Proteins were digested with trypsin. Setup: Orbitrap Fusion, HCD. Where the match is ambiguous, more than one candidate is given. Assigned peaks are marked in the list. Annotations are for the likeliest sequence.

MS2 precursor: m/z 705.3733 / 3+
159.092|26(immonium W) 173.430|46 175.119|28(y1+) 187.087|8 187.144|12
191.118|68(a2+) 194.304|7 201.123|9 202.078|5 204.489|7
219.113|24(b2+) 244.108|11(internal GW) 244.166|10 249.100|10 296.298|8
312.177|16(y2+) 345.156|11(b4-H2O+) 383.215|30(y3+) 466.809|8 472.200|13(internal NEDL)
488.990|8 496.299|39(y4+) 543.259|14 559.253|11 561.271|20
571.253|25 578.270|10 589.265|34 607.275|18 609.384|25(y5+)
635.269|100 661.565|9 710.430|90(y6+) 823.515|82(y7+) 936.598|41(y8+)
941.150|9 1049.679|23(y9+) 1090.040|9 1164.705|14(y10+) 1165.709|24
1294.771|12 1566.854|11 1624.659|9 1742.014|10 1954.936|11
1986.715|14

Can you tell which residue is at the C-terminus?
R = arginine.

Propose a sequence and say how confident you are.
{"AFSGWGTNEDLIITILAHR": 0.99}

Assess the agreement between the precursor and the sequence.
Taking 705.3725 as the calculated m/z, the error equals +1.1 ppm.